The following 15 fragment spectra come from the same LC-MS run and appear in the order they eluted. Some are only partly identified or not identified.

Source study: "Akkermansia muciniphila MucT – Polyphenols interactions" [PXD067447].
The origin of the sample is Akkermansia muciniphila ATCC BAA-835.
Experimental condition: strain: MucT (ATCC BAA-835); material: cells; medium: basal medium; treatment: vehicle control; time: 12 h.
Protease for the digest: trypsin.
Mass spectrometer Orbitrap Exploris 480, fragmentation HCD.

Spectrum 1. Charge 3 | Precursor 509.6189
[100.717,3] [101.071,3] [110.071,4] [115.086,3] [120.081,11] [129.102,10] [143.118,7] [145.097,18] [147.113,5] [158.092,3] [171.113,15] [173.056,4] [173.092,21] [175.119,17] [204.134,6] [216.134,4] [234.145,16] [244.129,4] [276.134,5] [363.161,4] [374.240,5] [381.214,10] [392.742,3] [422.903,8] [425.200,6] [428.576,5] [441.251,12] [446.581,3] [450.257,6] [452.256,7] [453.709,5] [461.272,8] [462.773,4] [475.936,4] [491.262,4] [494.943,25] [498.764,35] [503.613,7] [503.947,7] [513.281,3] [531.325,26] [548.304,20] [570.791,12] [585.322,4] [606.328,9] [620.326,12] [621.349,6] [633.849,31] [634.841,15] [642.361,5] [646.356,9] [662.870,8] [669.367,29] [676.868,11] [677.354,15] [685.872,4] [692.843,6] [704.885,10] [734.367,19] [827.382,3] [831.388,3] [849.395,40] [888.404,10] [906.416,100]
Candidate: TAAPIRRDDGSVLR (confidence 0.99)
PTMs: none
Intensity explained: 40%
Fragment annotation:
145.097 a2
158.092 y1-NH3
173.092 b2
175.119 y1
216.134 a3
244.129 b3
428.576 y11^3
441.251 b8^2
452.256 y12^3
475.936 y13^3
498.764 b9^2
503.613 prec-H2O^3
503.947 prec-NH3^3
531.325 y5
570.791 b11^2
585.322 y10-NH3^2
620.326 b12^2
633.849 y11-NH3^2
642.361 y11^2
646.356 y6
669.367 y12-NH3^2
676.868 b13^2
704.885 y13-NH3^2

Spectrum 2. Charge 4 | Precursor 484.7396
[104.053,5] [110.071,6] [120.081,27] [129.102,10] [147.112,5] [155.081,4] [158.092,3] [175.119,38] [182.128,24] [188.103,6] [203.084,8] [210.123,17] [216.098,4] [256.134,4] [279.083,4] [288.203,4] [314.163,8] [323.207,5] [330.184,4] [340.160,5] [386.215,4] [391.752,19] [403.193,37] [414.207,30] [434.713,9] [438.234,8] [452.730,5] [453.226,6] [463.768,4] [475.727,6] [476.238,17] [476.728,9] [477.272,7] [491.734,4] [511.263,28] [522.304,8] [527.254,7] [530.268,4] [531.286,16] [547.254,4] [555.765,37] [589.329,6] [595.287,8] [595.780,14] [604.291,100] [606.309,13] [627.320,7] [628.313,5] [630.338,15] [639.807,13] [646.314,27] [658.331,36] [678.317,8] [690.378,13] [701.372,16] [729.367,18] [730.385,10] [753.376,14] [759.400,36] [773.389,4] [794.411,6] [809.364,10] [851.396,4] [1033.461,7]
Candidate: RAGEPFAPGANPMHGRDR (confidence 0.99)
PTMs: none
Intensity explained: 56%
Fragment annotation:
104.053 imm M
110.071 imm H
120.081 imm F
155.081 int PG
158.092 y1-NH3
175.119 y1
256.134 b5^2
340.160 int PGAN
386.215 a4
403.193 y11^3
414.207 b4
434.713 y7^2
491.734 y8^2
511.263 b5
527.254 y9^2
547.254 y10-NH3^2
555.765 y10^2
595.287 y11-H2O^2
595.780 y11-NH3^2
604.291 y11^2
630.338 a6
639.807 y12^2
658.331 b6
701.372 a7
729.367 b7
851.396 y7-NH3

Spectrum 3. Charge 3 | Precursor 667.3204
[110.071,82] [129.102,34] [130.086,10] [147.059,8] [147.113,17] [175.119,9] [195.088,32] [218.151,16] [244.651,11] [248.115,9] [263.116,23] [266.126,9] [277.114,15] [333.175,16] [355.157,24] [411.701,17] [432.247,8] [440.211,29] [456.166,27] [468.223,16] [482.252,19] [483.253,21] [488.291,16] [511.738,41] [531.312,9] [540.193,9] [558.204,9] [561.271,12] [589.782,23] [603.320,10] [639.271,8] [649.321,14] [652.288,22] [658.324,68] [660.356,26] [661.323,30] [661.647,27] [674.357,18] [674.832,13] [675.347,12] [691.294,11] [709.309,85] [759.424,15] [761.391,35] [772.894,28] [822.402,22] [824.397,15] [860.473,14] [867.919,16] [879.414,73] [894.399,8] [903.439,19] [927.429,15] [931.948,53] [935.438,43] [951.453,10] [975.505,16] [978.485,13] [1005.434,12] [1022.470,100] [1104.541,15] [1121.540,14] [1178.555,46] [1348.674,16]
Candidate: HEEELLQGSMDQSLIDR (confidence 0.40)
Fragment annotation:
110.071 imm H
175.119 y1
440.211 b7^2
561.271 y10^2
661.323 prec-H2O^3
661.647 prec-NH3^3
879.414 b7
931.948 y16^2
1121.540 y10

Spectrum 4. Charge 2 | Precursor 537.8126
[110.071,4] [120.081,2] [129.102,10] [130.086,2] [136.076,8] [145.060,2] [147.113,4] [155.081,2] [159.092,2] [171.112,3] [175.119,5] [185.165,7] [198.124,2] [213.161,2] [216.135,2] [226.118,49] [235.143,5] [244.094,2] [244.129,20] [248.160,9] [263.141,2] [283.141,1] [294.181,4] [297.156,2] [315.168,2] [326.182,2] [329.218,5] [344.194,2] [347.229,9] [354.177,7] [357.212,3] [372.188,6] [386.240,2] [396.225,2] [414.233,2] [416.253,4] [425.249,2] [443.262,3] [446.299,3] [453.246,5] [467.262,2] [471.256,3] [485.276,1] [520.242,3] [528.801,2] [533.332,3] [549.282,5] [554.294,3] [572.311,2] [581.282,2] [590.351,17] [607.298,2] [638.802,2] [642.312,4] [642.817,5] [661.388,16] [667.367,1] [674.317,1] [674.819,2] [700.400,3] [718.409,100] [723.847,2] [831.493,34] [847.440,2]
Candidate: GSVIGAGSVVTK (confidence 0.99)
PTMs: none
Intensity explained: 75%
Fragment annotation:
129.102 y1-H2O
130.086 y1-NH3
145.060 b2
147.113 y1
171.112 int IG
185.165 int VI-CO
213.161 int VI
216.135 a3
226.118 b3-H2O
244.129 b3
248.160 y2
315.168 int AGSV
329.218 y3-H2O
347.229 y3
357.212 b4
386.240 a5
396.225 b5-H2O
414.233 b5
416.253 y9^2
446.299 y4
467.262 b6-H2O
485.276 b6
528.801 prec-H2O^2
533.332 y5
590.351 y6
661.388 y7
700.400 y8-H2O
718.409 y8
831.493 y9

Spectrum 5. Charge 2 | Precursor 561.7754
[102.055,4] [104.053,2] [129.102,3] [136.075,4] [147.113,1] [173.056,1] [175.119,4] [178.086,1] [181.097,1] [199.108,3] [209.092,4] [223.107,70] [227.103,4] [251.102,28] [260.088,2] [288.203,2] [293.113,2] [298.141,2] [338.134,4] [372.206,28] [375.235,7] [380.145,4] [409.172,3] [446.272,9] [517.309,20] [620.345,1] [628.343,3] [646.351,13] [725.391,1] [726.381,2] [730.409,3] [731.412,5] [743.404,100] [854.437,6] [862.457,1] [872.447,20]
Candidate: SYEPEAASLR (confidence 0.99)
PTMs: none
Intensity explained: 92%
Fragment annotation:
102.055 imm E
136.075 imm Y
175.119 y1
199.108 int EP-CO
209.092 int EP-H2O
223.107 a2
227.103 int EP
251.102 b2
288.203 y2
293.113 int YE
298.141 int PEA
372.206 y7^2
375.235 y3
380.145 b3
446.272 y4
517.309 y5
628.343 y6-H2O
646.351 y6
725.391 y7-H2O
726.381 y7-NH3
743.404 y7
854.437 y8-H2O
872.447 y8

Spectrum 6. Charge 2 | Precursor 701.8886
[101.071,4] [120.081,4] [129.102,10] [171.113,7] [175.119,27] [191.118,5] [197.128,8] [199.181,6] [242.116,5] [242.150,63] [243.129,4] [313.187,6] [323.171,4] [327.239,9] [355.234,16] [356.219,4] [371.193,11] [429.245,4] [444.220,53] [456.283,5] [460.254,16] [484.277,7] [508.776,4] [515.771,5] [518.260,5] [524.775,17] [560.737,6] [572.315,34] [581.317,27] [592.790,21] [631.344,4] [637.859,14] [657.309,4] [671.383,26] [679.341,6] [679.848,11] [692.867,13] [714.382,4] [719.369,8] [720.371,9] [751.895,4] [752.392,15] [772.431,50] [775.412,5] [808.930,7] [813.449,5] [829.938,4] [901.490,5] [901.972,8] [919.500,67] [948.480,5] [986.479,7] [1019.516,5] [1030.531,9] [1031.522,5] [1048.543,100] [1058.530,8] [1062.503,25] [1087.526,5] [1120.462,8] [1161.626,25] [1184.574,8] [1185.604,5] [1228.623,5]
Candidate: GALIEFTVKPGDR (confidence 0.99)
PTMs: none
Intensity explained: 68%
Fragment annotation:
101.071 a2
120.081 imm F
175.119 y1
242.150 b3
327.239 a4
355.234 b4
356.219 int LIE
444.220 y4
456.283 a5
460.254 y8^2
484.277 b5
515.771 y9-H2O^2
524.775 y9^2
572.315 y5
581.317 y10^2
631.344 b6
637.859 y11^2
671.383 y6
714.382 b7-H2O
772.431 y7
813.449 b8-H2O
901.490 y8-H2O
919.500 y8
1030.531 y9-H2O
1031.522 y9-NH3
1048.543 y9
1161.626 y10

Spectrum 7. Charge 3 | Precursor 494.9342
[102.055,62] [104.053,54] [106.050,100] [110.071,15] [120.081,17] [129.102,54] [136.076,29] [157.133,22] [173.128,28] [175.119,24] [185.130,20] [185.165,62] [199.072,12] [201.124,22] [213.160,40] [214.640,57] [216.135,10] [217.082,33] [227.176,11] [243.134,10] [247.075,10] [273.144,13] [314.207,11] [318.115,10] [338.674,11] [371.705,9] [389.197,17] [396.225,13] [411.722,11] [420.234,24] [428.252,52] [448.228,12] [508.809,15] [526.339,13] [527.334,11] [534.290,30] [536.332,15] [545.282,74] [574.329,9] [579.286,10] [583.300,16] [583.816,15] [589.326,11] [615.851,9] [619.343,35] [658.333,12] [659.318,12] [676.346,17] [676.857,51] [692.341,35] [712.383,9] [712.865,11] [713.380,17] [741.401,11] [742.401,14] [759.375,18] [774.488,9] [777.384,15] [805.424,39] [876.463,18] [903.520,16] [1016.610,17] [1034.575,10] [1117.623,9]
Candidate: ISKIKGFLEMTES (confidence 0.99)
PTMs: none
Intensity explained: 27%
Fragment annotation:
102.055 imm E
104.053 imm M
106.050 y1
120.081 imm F
173.128 a2
201.124 b2
217.082 y2-H2O
314.207 b6^2
508.809 b9^2
574.329 b10^2
615.851 b11-H2O^2
676.346 y12-H2O^2
774.488 b7
1016.610 b9
Probably co-isolated: LALCELTAR, 2+, precursor 495.28. Ions: y1 175.119, y5 589.326, y6 692.341, y7 805.424, y8 876.463

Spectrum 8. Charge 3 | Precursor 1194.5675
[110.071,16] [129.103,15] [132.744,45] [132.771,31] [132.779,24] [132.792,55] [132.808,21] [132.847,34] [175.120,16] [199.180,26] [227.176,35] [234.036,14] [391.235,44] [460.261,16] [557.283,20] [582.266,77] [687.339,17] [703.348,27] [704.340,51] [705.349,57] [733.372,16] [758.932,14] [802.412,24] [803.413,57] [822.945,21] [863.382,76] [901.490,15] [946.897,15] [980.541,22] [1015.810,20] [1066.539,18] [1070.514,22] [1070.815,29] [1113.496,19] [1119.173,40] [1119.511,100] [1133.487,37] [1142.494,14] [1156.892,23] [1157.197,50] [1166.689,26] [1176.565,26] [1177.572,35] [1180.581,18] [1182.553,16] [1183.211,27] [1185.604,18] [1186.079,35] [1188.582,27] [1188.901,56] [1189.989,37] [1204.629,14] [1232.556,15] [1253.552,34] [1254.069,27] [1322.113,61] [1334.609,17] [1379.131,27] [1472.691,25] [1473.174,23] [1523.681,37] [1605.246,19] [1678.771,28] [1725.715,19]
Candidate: ILFYTGMIHKIGETHDGSTTTDWMEQERER (confidence 0.90)
PTMs: none
Intensity explained: 31%
Fragment annotation:
110.071 imm H
175.120 y1
199.180 a2
227.176 b2
460.261 y3
582.266 y8^2
863.382 y14^2
1119.173 y28^3
1119.511 y28^3 M+1
1188.582 prec-H2O^3
1188.901 prec-NH3^3
1253.552 y21^2
1322.113 y22^2
1472.691 y25^2

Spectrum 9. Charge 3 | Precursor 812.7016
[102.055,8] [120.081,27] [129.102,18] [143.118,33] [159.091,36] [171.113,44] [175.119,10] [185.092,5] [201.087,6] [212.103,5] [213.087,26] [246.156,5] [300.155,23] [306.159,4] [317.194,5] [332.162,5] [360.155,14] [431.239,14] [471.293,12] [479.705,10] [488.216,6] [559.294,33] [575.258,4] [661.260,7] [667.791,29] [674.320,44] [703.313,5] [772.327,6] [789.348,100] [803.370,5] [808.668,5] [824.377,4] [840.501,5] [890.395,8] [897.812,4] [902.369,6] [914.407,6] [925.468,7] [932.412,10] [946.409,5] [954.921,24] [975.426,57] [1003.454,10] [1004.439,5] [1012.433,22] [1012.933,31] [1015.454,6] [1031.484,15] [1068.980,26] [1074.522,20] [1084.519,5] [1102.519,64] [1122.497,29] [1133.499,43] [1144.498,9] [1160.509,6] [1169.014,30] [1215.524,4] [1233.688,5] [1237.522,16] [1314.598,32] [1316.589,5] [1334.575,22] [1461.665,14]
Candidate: VAELDERMSAPDFWDDQNAAR (confidence 0.99)
PTMs: none
Intensity explained: 87%
Fragment annotation:
102.055 imm E
120.081 imm F
143.118 a2
159.091 imm W
171.113 b2
175.119 y1
185.092 int PD-CO
201.087 int AE
213.087 int PD
246.156 y2
300.155 b3
317.194 y3
360.155 int PDF
431.239 y4
479.705 y8-NH3^2
488.216 y8^2
559.294 y5
661.260 int PDFWD
667.791 y11^2
674.320 y6
703.313 y12^2
772.327 y7-NH3
789.348 y7
824.377 b14^2
890.395 y15^2
946.409 y16-NH3^2
954.921 y16^2
975.426 y8
1012.433 y17^2
1012.933 y17^2 M+1
1031.484 b9
1068.980 y18^2
1074.522 a10
1102.519 b10
1122.497 y9
1133.499 y19^2
1160.509 y20-NH3^2
1169.014 y20^2
1237.522 y10
1314.598 b12
1334.575 y11
1461.665 b13

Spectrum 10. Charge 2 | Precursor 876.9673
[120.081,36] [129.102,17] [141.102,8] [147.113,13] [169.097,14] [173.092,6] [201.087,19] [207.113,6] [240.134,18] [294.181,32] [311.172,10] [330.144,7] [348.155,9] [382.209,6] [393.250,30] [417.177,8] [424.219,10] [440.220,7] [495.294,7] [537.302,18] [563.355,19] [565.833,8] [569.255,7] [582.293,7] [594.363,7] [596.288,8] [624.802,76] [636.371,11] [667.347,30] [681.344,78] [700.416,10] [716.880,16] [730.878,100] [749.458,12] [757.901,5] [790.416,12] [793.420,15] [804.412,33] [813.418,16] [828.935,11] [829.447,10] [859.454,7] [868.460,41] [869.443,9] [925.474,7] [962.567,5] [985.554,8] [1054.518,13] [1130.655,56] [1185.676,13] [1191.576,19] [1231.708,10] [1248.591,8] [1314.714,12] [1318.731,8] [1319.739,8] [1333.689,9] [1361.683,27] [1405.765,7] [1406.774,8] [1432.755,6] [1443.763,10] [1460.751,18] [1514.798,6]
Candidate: EAFSSTPANVLVLNYK (confidence 0.99)
PTMs: none
Intensity explained: 27%
Fragment annotation:
120.081 imm F
129.102 y1-H2O
147.113 y1
173.092 a2
201.087 b2
330.144 b3-H2O
348.155 b3
382.209 int PANV
417.177 b4-H2O
424.219 y3
495.294 int PANVL
537.302 y4
565.833 y10^2
594.363 int PANVLV
636.371 y5
749.458 y6
962.567 y8
1130.655 y10
1231.708 y11
1318.731 y12
1319.739 y12 M+1
1405.765 y13
1406.774 y13 M+1

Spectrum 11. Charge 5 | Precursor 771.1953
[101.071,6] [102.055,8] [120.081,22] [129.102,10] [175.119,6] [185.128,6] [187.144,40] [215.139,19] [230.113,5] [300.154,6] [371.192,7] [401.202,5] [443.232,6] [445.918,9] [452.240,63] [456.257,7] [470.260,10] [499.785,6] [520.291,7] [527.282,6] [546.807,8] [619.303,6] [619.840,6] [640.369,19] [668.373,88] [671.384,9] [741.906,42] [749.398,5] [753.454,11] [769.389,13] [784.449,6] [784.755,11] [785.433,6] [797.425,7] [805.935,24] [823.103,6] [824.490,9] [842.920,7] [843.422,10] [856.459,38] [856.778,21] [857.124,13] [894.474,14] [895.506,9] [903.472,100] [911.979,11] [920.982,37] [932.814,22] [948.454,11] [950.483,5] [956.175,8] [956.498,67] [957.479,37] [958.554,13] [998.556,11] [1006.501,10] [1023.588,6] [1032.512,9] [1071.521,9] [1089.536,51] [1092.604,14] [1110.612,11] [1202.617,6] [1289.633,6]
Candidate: IAETEKYAHVTFFFNGGVETQFPGEDRILVPSPR (confidence 0.90)
PTMs: none
Intensity explained: 34%
Fragment annotation:
101.071 imm Q
102.055 imm E
120.081 imm F
175.119 y1
185.128 b2
445.918 y12^3
456.257 y4
619.303 b16^3
619.840 y11^2
668.373 y12^2
741.906 y13^2
769.389 b13^2
797.425 y14-NH3^2
805.935 y14^2
842.920 b14^2
843.422 b14^2 M+1
856.459 y15^2
911.979 y16-H2O^2
920.982 y16^2
948.454 b17-NH3^2
1006.501 b18^2
Probably co-isolated: IGEAVGIIAAQSIGEPGTQLTMR, 3+, precursor 771.42. Ions: b3 300.154, b4 371.192, b5 470.260, y4 520.291, b6 527.282, b7 640.369, y6 749.398, b8 753.454, b9 824.490, y8 903.472, b11 1023.588, y9 1032.512, y10 1089.536, b12 1110.612, y11 1202.617

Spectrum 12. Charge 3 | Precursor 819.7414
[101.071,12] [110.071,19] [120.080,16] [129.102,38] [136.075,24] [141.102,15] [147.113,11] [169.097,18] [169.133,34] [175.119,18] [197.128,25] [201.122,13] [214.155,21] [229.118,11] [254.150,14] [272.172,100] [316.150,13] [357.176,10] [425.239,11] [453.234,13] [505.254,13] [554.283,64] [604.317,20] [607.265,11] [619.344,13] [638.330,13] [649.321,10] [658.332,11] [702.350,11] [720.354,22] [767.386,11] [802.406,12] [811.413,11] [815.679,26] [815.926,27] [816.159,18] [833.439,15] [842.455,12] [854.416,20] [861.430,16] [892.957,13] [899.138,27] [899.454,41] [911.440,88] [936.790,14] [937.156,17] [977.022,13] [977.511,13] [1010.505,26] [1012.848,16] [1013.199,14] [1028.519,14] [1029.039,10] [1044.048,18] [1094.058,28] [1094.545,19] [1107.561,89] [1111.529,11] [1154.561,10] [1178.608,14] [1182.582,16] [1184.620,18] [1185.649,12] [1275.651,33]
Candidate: LSDLGYAIYDAPAPVGSYVQCVR (confidence 0.99)
PTMs: none
Intensity explained: 42%
Fragment annotation:
101.071 imm Q
136.075 imm Y
175.119 y1
201.122 b2
254.150 int PVG
316.150 b3
505.254 y4
554.283 y10^2
604.317 y5
638.330 y12^2
649.321 b6
702.350 b7-H2O
720.354 b7
767.386 y6
833.439 b8
854.416 y7
911.440 y8
1010.505 y9
1107.561 y10
1111.529 b10
1178.608 y11
1182.582 b11
1275.651 y12

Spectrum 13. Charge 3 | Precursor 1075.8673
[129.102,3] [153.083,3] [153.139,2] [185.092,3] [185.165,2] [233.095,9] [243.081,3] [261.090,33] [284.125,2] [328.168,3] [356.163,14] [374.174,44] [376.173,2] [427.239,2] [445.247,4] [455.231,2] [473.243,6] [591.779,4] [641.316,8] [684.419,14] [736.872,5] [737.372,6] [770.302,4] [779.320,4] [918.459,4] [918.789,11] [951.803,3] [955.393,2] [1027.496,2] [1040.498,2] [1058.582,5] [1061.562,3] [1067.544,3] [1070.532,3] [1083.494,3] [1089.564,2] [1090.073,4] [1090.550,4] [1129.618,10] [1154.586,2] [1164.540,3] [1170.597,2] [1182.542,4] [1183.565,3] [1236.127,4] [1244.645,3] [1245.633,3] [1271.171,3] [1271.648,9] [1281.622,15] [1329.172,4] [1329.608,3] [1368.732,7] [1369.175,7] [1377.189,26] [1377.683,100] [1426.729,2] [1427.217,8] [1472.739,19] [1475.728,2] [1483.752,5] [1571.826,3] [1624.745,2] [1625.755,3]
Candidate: EMLVPDAYEGHGQKVVPMDAGCTIPWRLI (confidence 0.90)
PTMs: none
Intensity explained: 45%
Fragment annotation:
233.095 a2
243.081 b2-H2O
261.090 b2
284.125 int PDA
328.168 int VPM
356.163 b3-H2O
374.174 b3
427.239 int VVPM
445.247 a4
455.231 b4-H2O
473.243 b4
684.419 y5
736.872 y13^2
737.372 y13^2 M+1
1058.582 y9
1089.564 y20^2
1090.073 y20^2 M+1
1129.618 y10
1244.645 y11
1377.189 y25^2
1472.739 y13

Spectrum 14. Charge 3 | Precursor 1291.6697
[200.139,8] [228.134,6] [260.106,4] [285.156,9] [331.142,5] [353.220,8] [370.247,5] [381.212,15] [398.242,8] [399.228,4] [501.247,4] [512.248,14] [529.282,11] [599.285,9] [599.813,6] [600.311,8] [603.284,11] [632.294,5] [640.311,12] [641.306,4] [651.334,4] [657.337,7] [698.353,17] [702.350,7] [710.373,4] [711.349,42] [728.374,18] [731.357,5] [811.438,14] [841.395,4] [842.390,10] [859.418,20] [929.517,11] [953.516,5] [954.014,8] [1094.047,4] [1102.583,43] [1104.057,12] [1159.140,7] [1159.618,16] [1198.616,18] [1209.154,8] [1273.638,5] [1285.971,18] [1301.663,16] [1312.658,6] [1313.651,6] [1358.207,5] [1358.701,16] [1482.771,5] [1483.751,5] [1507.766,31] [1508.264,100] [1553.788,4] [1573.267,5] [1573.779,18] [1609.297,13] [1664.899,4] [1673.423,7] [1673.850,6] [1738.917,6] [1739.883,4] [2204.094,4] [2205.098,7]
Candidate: QVGLMQAMPCVIGEVIPNSPAALAGLNPGDKVVGANGER (confidence 0.90)
PTMs: none
Intensity explained: 72%
Fragment annotation:
200.139 a2
228.134 b2
260.106 int MQ
285.156 b3
331.142 int MQA
353.220 int PAAL
370.247 a4
381.212 b4-NH3
398.242 b4
512.248 b5-NH3
529.282 b5
599.285 int PCVIGE
599.813 y12^2
603.284 y6
640.311 b6-NH3
657.337 b6
702.350 y7
710.373 b7-H2O
711.349 b7-NH3
728.374 b7
841.395 b8-H2O
842.390 b8-NH3
859.418 b8
929.517 y9
953.516 y20^2
954.014 y20^2 M+1
1094.047 y23-NH3^2
1102.583 y23^2
1198.616 y12
1285.971 prec-NH3^3
1301.663 y27^2
1312.658 y13
1313.651 y13 M+1
1358.207 y28^2
1482.771 y15
1507.766 y31^2
1508.264 y31^2 M+1
1553.788 y16

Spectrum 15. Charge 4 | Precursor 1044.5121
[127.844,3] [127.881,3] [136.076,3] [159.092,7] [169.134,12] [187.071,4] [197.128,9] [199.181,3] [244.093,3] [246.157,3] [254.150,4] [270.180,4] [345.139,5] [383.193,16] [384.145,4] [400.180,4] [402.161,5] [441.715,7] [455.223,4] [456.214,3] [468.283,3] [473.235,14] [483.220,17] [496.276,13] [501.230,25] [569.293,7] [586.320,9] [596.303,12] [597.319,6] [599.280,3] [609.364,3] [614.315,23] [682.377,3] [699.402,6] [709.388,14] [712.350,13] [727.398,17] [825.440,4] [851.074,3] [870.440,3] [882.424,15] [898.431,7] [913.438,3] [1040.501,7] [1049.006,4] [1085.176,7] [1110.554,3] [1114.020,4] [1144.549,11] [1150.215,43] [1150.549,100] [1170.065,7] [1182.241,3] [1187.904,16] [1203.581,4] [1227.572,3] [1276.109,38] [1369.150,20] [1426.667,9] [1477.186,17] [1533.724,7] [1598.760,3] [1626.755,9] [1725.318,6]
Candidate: TGGEGVILPVGEITDWPDIEFRGTVEGFYGTPWSHEAR (confidence 0.90)
PTMs: none
Intensity explained: 83%
Fragment annotation:
136.076 imm Y
159.092 imm W
169.134 int PV-CO
187.071 int GE
197.128 int PV
244.093 int GGE
246.157 y2
254.150 int PVG
270.180 int GVI
345.139 b4
383.193 int PVGE
384.145 b5-H2O
402.161 b5
441.715 y7^2
473.235 a6
483.220 b6-H2O
496.276 int PVGEI
501.230 b6
586.320 a7
596.303 b7-H2O
599.280 y5
614.315 b7
699.402 a8
709.388 b8-H2O
727.398 b8
851.074 y22^3
882.424 y7
1040.501 y9
1049.006 y18^2
1150.215 y30^3
1150.549 y30^3 M+1
1170.065 y20^2
1187.904 y31^3
1227.572 y21^2
1276.109 y22^2
1369.150 y23^2
1426.667 y24^2
1477.186 y25^2
1533.724 y26^2
1626.755 y28^2